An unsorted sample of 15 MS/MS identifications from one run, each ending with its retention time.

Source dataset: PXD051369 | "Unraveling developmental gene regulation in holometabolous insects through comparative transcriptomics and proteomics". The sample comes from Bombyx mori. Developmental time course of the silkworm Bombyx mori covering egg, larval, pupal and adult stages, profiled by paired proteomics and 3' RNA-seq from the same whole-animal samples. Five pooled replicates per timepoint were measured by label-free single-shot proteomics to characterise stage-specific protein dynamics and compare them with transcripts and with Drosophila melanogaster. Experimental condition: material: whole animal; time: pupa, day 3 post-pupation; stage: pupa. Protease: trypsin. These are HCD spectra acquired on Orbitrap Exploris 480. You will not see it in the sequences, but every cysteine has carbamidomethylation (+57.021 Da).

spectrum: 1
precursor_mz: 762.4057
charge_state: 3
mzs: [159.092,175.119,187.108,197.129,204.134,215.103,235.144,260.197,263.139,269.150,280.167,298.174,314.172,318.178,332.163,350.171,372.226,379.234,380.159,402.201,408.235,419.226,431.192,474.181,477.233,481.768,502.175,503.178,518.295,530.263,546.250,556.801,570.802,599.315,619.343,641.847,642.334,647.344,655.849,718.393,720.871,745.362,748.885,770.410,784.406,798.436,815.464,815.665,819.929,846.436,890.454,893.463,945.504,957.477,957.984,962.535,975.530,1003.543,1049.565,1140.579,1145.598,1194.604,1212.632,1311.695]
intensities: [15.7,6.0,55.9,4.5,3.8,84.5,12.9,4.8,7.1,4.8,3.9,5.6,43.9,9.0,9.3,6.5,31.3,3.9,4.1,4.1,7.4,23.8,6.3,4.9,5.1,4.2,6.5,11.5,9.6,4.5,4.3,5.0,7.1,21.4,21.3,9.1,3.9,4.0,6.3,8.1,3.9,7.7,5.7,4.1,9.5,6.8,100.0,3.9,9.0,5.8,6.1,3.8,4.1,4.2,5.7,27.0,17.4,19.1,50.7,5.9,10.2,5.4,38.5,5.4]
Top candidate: WRYPSLSLHGIEGAAFQPGAK
Conf.: 0.90
Annotation: immonium W (159.092) | internal PSL-H2O (280.167) | internal PSL (298.174) | y4 (372.226) | b9 2+ (570.802) | b10 2+ (599.315) | y6 (647.344) | b11 2+ (655.849) | y7 (718.393) | b13 2+ (748.885) | b14 2+ (784.406) | y16 2+ (798.436) | b15 2+ (819.929) | y9 (846.436) | b7 (890.454) | b16 2+ (893.463) | b17 2+ (957.477) | b17 2+ M+1 (957.984) | b8 (1003.543) | b9 (1140.579) | y12 (1145.598)
Likely co-fragmented peptide: DVVYSFPVTVTNGK (2+), giving y2 (204.134) | b2 (215.103) | b3 (314.172) | y3 (318.178) | y4 (419.226) | b4 (477.233) | y5 (518.295) | y6 (619.343) | y8 (815.464) | y9 (962.535) | y10 (1049.565) | y11 (1212.632) | y12 (1311.695)
Retention time: 91.1 min

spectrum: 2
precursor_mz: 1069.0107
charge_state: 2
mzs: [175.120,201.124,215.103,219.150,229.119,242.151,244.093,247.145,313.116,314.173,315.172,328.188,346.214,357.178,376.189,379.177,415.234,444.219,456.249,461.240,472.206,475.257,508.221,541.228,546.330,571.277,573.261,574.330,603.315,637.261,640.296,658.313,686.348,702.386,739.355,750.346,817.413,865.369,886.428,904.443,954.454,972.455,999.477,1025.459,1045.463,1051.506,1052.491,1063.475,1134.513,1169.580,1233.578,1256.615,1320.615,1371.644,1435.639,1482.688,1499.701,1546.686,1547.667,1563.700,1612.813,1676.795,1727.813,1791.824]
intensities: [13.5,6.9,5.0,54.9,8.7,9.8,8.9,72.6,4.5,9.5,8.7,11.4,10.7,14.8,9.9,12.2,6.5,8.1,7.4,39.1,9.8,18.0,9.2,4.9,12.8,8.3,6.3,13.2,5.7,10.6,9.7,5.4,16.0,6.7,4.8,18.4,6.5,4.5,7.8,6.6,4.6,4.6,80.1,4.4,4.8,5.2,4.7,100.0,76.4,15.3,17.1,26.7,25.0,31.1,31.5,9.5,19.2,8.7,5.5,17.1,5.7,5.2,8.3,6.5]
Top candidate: FVVDLQDSVAPTDIEEGM(ox)R
Conf.: 0.99
Annotation: y1 (175.120) | internal DL-CO (201.124) | internal VD (215.103) | a2 (219.150) | internal DL (229.119) | internal LQ (242.151) | internal QD (244.093) | b2 (247.145) | internal VVD (314.173) | internal VDL (328.188) | b3 (346.214) | internal DLQ (357.178) | y3 (379.177) | y4-CH4SO (444.219) | internal VDLQ (456.249) | b4 (461.240) | internal DLQD (472.206) | y4 (508.221) | a5 (546.330) | y5-CH4SO (573.261) | b5 (574.330) | y5 (637.261) | y6-CH4SO (686.348) | b6 (702.386) | y6 (750.346) | b7 (817.413) | y7 (865.369) | b8-H2O (886.428) | b8 (904.443) | y9-CH4SO (999.477) | y9-H2O (1045.463) | y9 (1063.475) | y10 (1134.513) | y11-CH4SO (1169.580) | y11 (1233.578) | y12-CH4SO (1256.615) | y12 (1320.615) | y13-CH4SO (1371.644) | y13 (1435.639) | y14-CH4SO (1499.701) | y14-NH3 (1546.686) | y14 (1563.700) | y15 (1676.795) | y16-CH4SO (1727.813) | y16 (1791.824)
Retention time: 96.2 min

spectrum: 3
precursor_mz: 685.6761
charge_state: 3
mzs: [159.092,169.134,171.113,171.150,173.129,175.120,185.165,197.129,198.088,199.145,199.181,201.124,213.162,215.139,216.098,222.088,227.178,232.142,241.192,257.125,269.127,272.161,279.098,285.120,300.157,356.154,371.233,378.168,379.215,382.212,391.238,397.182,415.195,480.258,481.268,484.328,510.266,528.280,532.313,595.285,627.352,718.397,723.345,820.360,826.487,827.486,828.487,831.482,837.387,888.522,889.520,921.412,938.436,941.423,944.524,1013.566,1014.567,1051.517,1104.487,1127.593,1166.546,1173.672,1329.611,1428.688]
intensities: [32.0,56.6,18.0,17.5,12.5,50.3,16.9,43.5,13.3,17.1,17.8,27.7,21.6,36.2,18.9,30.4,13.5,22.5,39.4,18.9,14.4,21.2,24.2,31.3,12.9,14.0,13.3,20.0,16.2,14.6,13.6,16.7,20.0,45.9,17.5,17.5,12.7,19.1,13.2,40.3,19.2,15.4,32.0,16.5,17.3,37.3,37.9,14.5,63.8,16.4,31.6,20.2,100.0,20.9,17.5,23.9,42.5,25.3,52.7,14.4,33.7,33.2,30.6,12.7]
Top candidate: GAQSAIVVYDITNQDTFGR
Conf.: 0.99
Annotation: y1 (175.120) | y2 (232.142) | b3 (257.125) | internal SAI (272.161) | internal SAIV (371.233) | internal VYD (378.168) | b5-H2O (397.182) | b5 (415.195) | y4 (480.258) | b6-H2O (510.266) | b6 (528.280) | y5 (595.285) | b7 (627.352) | y6 (723.345) | y7-NH3 (820.360) | y7 (837.387) | y8-NH3 (921.412) | y8 (938.436) | y9 (1051.517) | y10 (1166.546) | y11 (1329.611) | y12 (1428.688)
Retention time: 95.6 min

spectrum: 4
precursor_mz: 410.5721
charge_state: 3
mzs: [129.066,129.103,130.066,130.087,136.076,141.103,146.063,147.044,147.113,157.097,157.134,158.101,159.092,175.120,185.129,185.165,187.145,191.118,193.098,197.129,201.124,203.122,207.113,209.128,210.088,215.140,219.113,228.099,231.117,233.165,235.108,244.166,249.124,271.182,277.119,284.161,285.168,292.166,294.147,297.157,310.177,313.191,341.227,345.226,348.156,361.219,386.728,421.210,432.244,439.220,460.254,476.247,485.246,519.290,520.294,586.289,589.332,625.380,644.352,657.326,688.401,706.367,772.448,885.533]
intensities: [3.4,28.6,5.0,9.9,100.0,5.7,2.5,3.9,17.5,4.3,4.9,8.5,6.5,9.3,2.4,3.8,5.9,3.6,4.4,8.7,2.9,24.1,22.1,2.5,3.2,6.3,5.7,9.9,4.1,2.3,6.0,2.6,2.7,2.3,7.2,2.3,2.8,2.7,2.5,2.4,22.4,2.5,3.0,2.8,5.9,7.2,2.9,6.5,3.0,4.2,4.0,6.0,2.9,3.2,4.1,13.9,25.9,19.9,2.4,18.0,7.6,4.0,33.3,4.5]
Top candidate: VGSTIFGARPPK
Conf.: 0.99
Annotation: a2 (129.103) | y1-NH3 (130.087) | y1 (147.113) | b2 (157.097) | y2 (244.166) | internal GAR (285.168) | y6 2+ (313.191) | y7 2+ (386.728) | y6 (625.380) | y7 (772.448) | y8 (885.533)
Retention time: 51.4 min

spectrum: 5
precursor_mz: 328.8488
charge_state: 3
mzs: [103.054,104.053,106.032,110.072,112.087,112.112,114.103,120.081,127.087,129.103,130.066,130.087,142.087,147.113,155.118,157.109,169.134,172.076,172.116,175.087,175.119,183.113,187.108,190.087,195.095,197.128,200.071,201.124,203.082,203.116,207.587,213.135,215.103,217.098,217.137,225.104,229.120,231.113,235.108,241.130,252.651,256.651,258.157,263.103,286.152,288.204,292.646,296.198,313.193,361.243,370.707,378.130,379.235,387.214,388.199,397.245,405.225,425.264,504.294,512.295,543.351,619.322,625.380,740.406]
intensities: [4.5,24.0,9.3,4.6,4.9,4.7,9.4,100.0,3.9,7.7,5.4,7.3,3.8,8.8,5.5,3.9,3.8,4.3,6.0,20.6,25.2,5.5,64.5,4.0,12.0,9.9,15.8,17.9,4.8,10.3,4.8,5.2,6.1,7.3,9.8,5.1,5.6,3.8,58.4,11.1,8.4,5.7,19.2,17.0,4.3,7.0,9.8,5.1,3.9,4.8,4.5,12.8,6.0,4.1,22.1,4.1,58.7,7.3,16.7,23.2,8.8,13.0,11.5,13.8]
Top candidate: MLDLSHIR
Conf.: 0.99
Annotation: immonium M (104.053) | immonium H (110.072) | immonium R-NH3 (112.087) | y1-H2O (157.109) | y1 (175.119) | y3 2+ (213.135) | a2 (217.137) | y4 2+ (256.651) | y2 (288.204) | y5 2+ (313.193) | y6 2+ (370.707) | y3 (425.264) | y4 (512.295) | y5 (625.380) | y6 (740.406)
Retention time: 63.9 min

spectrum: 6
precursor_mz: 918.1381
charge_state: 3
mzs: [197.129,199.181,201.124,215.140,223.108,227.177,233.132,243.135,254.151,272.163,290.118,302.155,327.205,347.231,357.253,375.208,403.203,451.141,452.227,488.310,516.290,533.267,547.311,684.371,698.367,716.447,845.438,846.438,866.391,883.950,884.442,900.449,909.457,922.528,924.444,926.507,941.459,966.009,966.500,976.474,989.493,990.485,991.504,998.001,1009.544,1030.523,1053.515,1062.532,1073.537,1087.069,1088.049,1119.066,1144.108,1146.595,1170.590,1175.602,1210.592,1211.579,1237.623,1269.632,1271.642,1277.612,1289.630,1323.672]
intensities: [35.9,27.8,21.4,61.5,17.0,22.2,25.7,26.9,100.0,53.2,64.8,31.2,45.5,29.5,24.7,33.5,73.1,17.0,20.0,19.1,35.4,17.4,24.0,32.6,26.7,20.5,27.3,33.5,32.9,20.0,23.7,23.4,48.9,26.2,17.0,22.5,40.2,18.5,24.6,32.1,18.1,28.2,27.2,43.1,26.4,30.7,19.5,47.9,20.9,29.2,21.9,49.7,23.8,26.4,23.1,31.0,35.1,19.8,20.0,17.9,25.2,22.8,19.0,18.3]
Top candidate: ITGMLLEIDNSELLHM(ox)LEHAESLK
Conf.: 0.99
Annotation: b2-H2O (197.129) | internal LL-CO (199.181) | internal SL (201.124) | b2 (215.140) | internal LL (227.177) | internal LE (243.135) | b3-H2O (254.151) | b3 (272.163) | internal TGM (290.118) | internal GML (302.155) | y3 (347.231) | a4 (375.208) | b4 (403.203) | b5 (516.290) | y5 (547.311) | y6 (684.371) | y15 2+ (883.950) | y16-CH4SO 2+ (909.457) | y8 (926.507) | y16 2+ (941.459) | y17-NH3 2+ (989.493) | y17 2+ (998.001) | y18-CH4SO 2+ (1030.523) | y18-H2O 2+ (1053.515) | y18 2+ (1062.532) | y9 (1073.537) | y19-CH4SO 2+ (1087.069) | y19 2+ (1119.066) | y10-CH4SO (1146.595) | b11-NH3 (1170.590) | y20 2+ (1175.602) | y10 (1210.592) | y22 2+ (1269.632) | y11 (1323.672)
Likely co-fragmented peptide: HHWYLEPSMYESDVMFFVYNR (3+), giving y3 (452.227) | y5 (698.367) | y6 (845.438) | y7 (976.474) | y10 (1277.612)
Retention time: 111.0 min

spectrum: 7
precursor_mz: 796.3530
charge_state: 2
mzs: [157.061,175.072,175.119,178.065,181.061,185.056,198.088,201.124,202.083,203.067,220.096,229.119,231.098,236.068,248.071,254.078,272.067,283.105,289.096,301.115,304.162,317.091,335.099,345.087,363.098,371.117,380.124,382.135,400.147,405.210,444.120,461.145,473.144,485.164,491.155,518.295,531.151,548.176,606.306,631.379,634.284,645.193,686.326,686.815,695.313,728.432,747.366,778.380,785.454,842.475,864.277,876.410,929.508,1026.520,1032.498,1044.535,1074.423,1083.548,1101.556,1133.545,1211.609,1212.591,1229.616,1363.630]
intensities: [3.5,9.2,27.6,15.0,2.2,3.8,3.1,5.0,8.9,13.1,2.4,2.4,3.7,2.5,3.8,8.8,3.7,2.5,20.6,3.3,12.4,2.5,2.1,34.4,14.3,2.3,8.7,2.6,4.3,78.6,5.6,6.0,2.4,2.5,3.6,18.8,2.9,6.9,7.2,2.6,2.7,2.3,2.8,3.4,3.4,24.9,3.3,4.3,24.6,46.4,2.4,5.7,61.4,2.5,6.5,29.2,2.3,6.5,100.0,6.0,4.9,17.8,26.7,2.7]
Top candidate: DSCQGDSGGPLITER
Conf.: 0.99
Annotation: a2 (175.072) | y1 (175.119) | b2-H2O (185.056) | internal SGG (202.083) | b2 (203.067) | internal TE (231.098) | internal SC (248.071) | internal CQ (289.096) | internal QGD (301.115) | y2 (304.162) | a3 (335.099) | b3-H2O (345.087) | b3 (363.098) | y3 (405.210) | internal CQGD (461.145) | b4-H2O (473.144) | b4 (491.155) | y4 (518.295) | b5-NH3 (531.151) | b5 (548.176) | y12-H2O 2+ (606.306) | y5 (631.379) | b6-H2O (645.193) | y13-H2O 2+ (686.326) | y13-NH3 2+ (686.815) | y6 (728.432) | y7 (785.454) | y8 (842.475) | b9 (864.277) | y9 (929.508) | y10-H2O (1026.520) | y10 (1044.535) | b11 (1074.423) | y11-H2O (1083.548) | y11 (1101.556) | y12-H2O (1211.609) | y12-NH3 (1212.591) | y12 (1229.616)
Retention time: 51.4 min

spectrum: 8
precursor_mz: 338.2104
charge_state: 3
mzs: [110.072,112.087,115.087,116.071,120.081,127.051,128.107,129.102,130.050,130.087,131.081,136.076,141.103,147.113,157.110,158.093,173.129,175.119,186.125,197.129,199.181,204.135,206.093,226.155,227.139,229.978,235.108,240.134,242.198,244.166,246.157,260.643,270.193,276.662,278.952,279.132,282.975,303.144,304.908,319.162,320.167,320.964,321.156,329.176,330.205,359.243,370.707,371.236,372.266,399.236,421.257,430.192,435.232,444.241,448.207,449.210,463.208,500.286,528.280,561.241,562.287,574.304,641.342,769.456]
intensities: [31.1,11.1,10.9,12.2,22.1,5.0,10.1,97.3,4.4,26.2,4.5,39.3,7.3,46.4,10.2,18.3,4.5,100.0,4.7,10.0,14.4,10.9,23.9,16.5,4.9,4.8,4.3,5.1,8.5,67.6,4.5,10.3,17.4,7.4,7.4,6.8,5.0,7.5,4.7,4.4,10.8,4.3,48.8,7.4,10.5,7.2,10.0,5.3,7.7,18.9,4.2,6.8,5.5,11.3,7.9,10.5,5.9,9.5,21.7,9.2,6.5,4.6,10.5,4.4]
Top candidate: RIEELKPK
Conf.: 0.99
Annotation: immonium R-NH3 (112.087) | y1-H2O (129.102) | y1-NH3 (130.087) | y1 (147.113) | y2-H2O (226.155) | y2-NH3 (227.139) | a2 (242.198) | y2 (244.166) | b2 (270.193) | y3 (372.266) | b3 (399.236) | a4 (500.286) | b4 (528.280) | b6 (769.456)
Retention time: 26.0 min

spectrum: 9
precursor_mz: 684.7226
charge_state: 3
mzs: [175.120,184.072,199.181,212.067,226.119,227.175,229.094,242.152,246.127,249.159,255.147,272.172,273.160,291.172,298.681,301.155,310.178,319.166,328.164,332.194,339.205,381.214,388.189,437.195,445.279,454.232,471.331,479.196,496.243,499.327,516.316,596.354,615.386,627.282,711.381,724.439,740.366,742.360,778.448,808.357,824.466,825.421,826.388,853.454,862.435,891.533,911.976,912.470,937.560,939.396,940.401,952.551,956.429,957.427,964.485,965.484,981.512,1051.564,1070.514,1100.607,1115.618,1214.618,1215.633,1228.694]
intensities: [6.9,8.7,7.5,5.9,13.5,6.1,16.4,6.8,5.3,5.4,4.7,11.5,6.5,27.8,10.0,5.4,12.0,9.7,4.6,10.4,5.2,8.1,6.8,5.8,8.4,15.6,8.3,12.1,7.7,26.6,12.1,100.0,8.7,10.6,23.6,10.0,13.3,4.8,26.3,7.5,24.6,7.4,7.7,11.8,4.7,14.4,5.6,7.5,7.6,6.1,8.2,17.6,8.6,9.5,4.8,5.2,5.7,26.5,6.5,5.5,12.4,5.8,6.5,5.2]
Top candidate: KLSGIPQIDYLLDPNLPR
Conf.: 0.99
Annotation: y1 (175.120) | y2-NH3 (255.147) | y2 (272.172) | y5 2+ (298.681) | internal IPQ (339.205) | internal PQID (454.232) | a5 (471.331) | b5 (499.327) | y5 (596.354) | y6 (711.381) | b7 (724.439) | y7 (824.466) | y8 (937.560) | b9 (952.551) | y9 (1100.607) | b10 (1115.618) | y10 (1215.633) | b11 (1228.694)
Likely co-fragmented peptide: NNVERPDMIQLLMDAYK (3+), giving b2 (229.094) | y2 (310.178) | b3 (328.164) | y3 (381.214) | y4 (496.243) | y5 (627.282) | y6 (740.366) | y7 (853.454) | b8 (956.429) | y8 (981.512)
Retention time: 108.9 min

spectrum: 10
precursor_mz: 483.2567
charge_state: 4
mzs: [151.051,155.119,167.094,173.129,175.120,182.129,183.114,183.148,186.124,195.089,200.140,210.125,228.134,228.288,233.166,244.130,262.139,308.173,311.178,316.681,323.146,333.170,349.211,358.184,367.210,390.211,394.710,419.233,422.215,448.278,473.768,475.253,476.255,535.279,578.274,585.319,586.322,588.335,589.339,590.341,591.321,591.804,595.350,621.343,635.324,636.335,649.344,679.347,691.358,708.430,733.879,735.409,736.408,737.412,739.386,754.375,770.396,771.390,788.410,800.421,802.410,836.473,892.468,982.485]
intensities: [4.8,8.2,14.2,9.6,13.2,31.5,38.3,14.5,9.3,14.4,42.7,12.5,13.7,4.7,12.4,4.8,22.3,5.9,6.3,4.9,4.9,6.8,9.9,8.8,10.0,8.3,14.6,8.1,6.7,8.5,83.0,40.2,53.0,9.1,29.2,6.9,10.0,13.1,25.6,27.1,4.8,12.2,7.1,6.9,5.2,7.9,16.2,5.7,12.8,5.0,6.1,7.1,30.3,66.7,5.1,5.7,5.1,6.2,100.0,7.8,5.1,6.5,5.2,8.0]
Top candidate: INVHGGAVSLGHPIGMSGAR
Conf.: 0.99
Annotation: y1 (175.120) | a2 (200.140) | b2-H2O (210.125) | b2 (228.134) | internal LGH (308.173) | internal HGGA (323.146) | y4 (390.211) | y8 2+ (394.710) | y17 3+ (535.279) | y6 (578.274) | y12 2+ (591.804) | b7 (649.344) | y7 (691.358) | y16 2+ (733.879) | y8-H2O (770.396) | y8-NH3 (771.390) | y8 (788.410) | y17 2+ (802.410) | y10 (982.485)
Likely co-fragmented peptide: EELFVTTK (2+), giving y3 (349.211) | y4 (448.278) | y5 (595.350) | y6 (708.430)
Retention time: 59.2 min

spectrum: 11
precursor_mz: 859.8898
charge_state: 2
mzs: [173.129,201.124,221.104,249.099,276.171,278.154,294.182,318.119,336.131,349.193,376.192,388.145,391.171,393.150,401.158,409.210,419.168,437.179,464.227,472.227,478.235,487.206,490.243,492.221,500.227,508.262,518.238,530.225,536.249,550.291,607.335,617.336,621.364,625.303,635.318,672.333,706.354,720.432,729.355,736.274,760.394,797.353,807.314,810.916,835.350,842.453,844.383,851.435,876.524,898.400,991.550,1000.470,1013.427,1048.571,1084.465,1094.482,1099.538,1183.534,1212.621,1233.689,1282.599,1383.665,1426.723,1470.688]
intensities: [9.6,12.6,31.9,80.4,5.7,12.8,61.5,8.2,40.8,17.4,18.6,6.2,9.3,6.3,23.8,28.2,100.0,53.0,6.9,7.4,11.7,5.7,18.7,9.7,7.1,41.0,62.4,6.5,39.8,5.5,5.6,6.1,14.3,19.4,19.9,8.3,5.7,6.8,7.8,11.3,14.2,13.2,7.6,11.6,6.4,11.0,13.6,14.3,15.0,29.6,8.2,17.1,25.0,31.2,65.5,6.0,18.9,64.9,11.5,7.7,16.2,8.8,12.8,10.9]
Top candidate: (pyro)-QHSTVVADTGDFEAMK
Conf.: 0.99
Annotation: internal TV-CO (173.129) | internal TV (201.124) | a2 (221.104) | b2 (249.099) | y2 (278.154) | b3-H2O (318.119) | b3 (336.131) | y3 (349.193) | b4-H2O (419.168) | b4 (437.179) | y4 (478.235) | b5-H2O (518.238) | b5 (536.249) | y5 (625.303) | b6 (635.318) | b7 (706.354) | y7 (797.353) | y8 (898.400) | y9 (1013.427) | y10 (1084.465) | b11 (1094.482) | y11 (1183.534) | y12 (1282.599) | y14 (1470.688)
Retention time: 71.6 min

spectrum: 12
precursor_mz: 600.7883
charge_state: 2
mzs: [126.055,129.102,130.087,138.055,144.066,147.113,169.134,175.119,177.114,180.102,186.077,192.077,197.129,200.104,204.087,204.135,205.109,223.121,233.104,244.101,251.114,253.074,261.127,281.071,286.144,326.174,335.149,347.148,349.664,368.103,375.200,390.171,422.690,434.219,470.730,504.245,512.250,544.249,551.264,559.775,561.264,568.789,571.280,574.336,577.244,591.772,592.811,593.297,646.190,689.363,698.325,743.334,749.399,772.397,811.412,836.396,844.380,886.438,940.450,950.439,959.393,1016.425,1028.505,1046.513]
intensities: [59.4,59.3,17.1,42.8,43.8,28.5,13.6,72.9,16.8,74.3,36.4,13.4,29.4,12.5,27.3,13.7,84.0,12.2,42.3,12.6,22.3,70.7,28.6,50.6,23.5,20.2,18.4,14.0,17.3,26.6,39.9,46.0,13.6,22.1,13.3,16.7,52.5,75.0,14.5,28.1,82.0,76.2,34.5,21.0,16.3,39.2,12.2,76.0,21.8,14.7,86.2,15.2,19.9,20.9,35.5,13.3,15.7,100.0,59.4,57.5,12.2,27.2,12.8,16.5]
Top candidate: LM(ox)ELHGEGGGGK
Conf.: 0.99
Annotation: y1-H2O (129.102) | y1-NH3 (130.087) | y1 (147.113) | b2-CH4SO (197.129) | y2 (204.135) | b2 (261.127) | b3-CH4SO (326.174) | y8 2+ (349.664) | y5 (375.200) | b3 (390.171) | y10 2+ (470.730) | y6 (504.245) | y11-CH4SO 2+ (512.250) | y11 2+ (544.249) | y7 (561.264) | parent-CH4SO 2+ (568.789) | y8 (698.325) | y9 (811.412) | y10 (940.450)
Retention time: 25.9 min

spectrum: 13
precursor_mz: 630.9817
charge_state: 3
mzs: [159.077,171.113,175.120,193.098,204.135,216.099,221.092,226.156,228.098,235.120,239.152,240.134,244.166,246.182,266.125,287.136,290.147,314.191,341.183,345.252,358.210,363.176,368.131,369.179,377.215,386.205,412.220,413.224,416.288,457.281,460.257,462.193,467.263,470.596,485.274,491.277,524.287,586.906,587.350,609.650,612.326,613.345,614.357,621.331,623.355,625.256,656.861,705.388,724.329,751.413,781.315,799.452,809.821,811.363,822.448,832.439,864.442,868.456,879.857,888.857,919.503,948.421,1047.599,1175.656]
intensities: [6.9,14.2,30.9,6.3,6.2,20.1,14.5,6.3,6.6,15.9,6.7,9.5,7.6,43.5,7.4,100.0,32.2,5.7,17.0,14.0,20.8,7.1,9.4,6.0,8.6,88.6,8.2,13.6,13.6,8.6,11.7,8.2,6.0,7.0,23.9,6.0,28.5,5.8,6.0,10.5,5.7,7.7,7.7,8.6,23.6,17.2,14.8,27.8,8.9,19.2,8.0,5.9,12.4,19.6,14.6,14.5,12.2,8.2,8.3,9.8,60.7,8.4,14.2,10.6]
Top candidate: YGM(ox)NPHQKPAQVFTTR
Conf.: 0.99
Annotation: y1 (175.120) | a2 (193.098) | b2 (221.092) | internal PHQ (363.176) | b3 (368.131) | y3 (377.215) | y8 2+ (460.257) | internal PHQK (491.277) | y4 (524.287) | parent-CH4SO 3+ (609.650) | y5 (623.355) | y11 2+ (656.861) | y12 2+ (705.388) | y6 (751.413) | y7 (822.448) | y15-CH4SO 2+ (832.439) | y15 2+ (864.442) | y8 (919.503) | y9 (1047.599) | y10 (1175.656)
Retention time: 37.5 min

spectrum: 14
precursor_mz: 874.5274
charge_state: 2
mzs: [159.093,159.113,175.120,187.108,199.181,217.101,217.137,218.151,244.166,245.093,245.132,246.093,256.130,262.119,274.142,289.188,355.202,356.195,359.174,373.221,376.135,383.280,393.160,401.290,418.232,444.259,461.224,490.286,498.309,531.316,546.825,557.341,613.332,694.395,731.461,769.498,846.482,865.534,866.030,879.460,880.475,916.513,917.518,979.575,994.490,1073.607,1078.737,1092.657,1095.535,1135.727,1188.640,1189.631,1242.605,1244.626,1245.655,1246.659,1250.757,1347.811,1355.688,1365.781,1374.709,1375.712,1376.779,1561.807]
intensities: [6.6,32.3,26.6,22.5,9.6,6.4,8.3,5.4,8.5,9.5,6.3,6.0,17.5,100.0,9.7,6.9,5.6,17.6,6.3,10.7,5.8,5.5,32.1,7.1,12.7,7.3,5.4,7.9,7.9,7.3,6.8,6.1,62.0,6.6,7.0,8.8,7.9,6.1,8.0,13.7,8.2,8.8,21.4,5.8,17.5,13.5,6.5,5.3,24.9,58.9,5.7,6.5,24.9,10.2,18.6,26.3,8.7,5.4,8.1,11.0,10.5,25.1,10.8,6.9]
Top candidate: LLRDDGPIVLVLAPTR
Conf.: 0.99
Annotation: y1 (175.120) | a2 (199.181) | y3-NH3 (356.195) | y3 (373.221) | b3 (383.280) | y4 (444.259) | b9 2+ (490.286) | b4 (498.309) | b10 2+ (546.825) | y5 (557.341) | b5 (613.332) | y7 (769.498) | parent-H2O 2+ (865.534) | parent-NH3 2+ (866.030) | b9 (979.575) | b10 (1092.657) | y11 (1135.727) | y12 (1250.757) | y13 (1365.781)
Retention time: 101.5 min

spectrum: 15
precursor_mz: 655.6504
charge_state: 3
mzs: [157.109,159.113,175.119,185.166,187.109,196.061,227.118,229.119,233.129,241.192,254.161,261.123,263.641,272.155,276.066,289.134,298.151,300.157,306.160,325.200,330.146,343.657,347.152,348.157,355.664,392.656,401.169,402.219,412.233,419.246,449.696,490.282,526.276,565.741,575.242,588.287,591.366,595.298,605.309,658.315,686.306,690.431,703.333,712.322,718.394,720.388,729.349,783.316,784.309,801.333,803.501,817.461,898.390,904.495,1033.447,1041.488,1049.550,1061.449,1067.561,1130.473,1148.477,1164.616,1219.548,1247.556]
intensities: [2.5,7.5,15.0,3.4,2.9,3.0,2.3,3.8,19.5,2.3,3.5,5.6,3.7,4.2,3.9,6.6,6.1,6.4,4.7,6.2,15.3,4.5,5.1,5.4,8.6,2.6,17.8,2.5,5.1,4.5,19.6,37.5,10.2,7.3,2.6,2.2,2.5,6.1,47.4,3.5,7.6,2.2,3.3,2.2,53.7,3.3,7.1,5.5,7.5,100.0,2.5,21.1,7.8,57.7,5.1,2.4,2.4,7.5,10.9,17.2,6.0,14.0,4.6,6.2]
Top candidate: RPASNCDPYSVIDALMR
Conf.: 0.99
Annotation: y1-H2O (157.109) | internal SV-CO (159.113) | y1 (175.119) | internal SV (187.109) | internal ID (229.119) | internal PY-CO (233.129) | b2 (254.161) | internal PY (261.123) | b5 2+ (263.641) | internal CD (276.066) | y2-NH3 (289.134) | internal IDA (300.157) | y2 (306.160) | b3 (325.200) | internal PYS-H2O (330.146) | b6 2+ (343.657) | internal PYS (348.157) | b7-NH3 2+ (392.656) | b7 2+ (401.169) | y3-NH3 (402.219) | b4 (412.233) | y3 (419.246) | b8 2+ (449.696) | y4 (490.282) | b5 (526.276) | b10-H2O 2+ (565.741) | y5-NH3 (588.287) | y5 (605.309) | a6 (658.315) | b6 (686.306) | y6 (718.394) | b7-H2O (783.316) | b7-NH3 (784.309) | b7 (801.333) | y7 (817.461) | b8 (898.390) | y8 (904.495) | y9-H2O (1049.550) | b9 (1061.449) | y9 (1067.561) | b10-H2O (1130.473) | b10 (1148.477) | y10 (1164.616) | a11 (1219.548) | b11 (1247.556)
Retention time: 102.0 min